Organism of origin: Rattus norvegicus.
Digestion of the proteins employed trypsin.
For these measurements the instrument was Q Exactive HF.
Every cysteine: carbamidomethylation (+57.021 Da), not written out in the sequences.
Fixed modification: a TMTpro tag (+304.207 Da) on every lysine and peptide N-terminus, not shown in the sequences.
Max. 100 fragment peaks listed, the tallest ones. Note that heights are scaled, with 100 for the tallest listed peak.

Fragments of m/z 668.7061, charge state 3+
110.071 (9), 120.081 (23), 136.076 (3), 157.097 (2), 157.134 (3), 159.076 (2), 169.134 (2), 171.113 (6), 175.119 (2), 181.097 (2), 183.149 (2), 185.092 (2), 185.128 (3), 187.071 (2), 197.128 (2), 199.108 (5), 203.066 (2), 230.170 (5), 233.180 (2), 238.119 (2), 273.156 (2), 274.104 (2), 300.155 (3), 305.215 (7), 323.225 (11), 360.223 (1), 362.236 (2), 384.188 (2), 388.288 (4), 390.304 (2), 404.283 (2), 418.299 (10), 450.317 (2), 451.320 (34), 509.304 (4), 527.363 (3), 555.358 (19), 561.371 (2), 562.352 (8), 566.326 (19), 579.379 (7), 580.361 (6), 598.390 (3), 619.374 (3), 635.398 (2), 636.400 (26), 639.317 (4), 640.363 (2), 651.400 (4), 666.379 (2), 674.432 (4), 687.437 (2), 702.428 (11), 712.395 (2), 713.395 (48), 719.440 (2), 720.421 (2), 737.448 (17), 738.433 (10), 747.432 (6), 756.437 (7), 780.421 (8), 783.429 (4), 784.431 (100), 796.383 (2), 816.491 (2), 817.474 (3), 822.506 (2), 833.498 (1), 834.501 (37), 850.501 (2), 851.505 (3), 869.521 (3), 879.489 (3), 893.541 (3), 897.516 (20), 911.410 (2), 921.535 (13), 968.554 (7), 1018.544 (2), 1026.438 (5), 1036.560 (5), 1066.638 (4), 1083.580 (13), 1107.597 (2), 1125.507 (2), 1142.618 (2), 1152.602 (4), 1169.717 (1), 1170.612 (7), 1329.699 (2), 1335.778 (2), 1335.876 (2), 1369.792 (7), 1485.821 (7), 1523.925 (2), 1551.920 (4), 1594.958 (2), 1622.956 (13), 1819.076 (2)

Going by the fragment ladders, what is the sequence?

The neutral mass of the precursor (m/z 668.7061, 3+) is 2003.096 Da.

y series read C-terminus first; origin at water plus a proton (19.018):
y1 451.320: +432.302 = K(+304.21)
y2 579.379: +128.059 = Q
y3 636.400: +57.021 = G
y4 737.448: +101.048 = T
y5 834.501: +97.053 = P
y6 921.535: +87.034 = S
y7 1036.560: +115.025 = D
y8 1107.597: +71.037 = A
Gap from the last y ion to MH+: 896.51 = an unassigned stretch

b ladder, read from the N-terminal end, beginning with a proton (1.007):
b1 362.236: +361.229 = G with the terminal +304.21
b2 509.304: +147.068 = F
b3 566.326: +57.022 = G
b4 713.395: +147.069 = F
b5 784.431: +71.036 = A
b6 897.516: +113.085 = L/I
b7 968.554: +71.038 = A
b8 1083.580: +115.026 = D
b9 1170.612: +87.032 = S

matched_peptide = GFGFAIADSPTGQK; calculated_mass = 2003.097 Da. Caveat: nothing in these steps tells L from I.

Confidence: very high
Matched peaks: [(120.081, "F immonium"), (157.097, "int. SP-CO"), (157.134, "int. AI-CO"), (159.076, "int. TG"), (171.113, "int. PT-CO"), (181.097, "int. PT-H2O"), (185.092, "int. SP"), (185.128, "int. AI"), (187.071, "int. AD"), (199.108, "int. PT"), (203.066, "int. DS"), (274.104, "int. ADS"), (300.155, "int. IAD"), (305.215, "cleaved tag"), (360.223, "y4-H2O^2"), (362.236, "b1"), (384.188, "int. PTGQ"), (451.320, "y1"), (509.304, "b2"), (561.371, "y2-H2O"), (562.352, "y2-NH3"), (566.326, "b3"), (579.379, "y2"), (619.374, "y3-NH3"), (636.400, "y3"), (713.395, "b4"), (719.440, "y4-H2O"), (720.421, "y4-NH3"), (737.448, "y4"), (756.437, "a5"), (784.431, "b5"), (816.491, "y5-H2O"), (817.474, "y5-NH3"), (834.501, "y5"), (869.521, "a6"), (897.516, "b6"), (921.535, "y6"), (968.554, "b7"), (1018.544, "y7-H2O"), (1036.560, "y7"), (1083.580, "b8"), (1107.597, "y8"), (1142.618, "a9"), (1152.602, "b9-H2O"), (1170.612, "b9")]